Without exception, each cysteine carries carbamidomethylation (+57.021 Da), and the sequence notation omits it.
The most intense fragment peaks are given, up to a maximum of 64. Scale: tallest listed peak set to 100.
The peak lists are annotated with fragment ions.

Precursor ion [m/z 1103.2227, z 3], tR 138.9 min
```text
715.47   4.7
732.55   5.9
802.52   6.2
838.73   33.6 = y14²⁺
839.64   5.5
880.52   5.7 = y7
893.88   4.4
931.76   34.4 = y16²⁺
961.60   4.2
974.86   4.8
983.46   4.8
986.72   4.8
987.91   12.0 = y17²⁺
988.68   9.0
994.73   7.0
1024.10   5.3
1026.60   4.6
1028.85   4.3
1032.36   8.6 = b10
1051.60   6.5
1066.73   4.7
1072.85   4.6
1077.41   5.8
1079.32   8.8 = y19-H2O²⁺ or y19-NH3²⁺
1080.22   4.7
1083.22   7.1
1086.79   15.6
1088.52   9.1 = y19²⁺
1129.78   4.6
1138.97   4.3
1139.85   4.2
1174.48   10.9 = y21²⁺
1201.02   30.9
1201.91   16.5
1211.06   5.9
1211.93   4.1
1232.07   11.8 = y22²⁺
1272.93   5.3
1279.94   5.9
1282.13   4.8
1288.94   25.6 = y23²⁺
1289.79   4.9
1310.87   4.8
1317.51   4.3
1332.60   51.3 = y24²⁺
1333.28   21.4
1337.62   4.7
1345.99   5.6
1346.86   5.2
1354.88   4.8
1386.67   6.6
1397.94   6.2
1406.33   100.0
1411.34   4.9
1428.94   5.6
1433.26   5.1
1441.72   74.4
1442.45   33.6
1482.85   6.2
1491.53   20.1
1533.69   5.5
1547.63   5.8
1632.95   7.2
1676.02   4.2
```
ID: LTLVAFSNDATEALGEPDIQNDITDFKELK
Match probability: 0.90
Alternative assignments: none found
Chemical formula: C146H231N35O52; Theoretical neutral mass: 3306.6507 Da; Backbone bonds with an ion: 10 of 29; Protein: Uncharacterized protein (NWMN_0530, A0A0H3KEM8); Protein positions: 149-178; Protein's organism: Staphylococcus aureus

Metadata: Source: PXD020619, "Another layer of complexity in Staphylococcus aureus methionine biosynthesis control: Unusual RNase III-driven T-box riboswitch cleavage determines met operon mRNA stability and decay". The sample derives from Staphylococcus aureus subsp. aureus str. Newman. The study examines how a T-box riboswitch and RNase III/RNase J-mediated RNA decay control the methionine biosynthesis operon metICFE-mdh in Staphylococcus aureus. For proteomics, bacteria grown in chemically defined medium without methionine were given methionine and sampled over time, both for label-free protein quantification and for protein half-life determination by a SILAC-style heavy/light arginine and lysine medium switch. Recorded for this sample: strain: Newman; material: cells; medium: chemically defined medium without methionine; treatment: methionine addition after methionine deprivation; dose: 10 mM methionine; time: 240 min after methionine addition; method: Orbitrap Elite, label-free. Proteins were proteolysed with trypsin. Peptides were fragmented with CID. Fragment masses are of low resolution, good to about 0.5 m/z.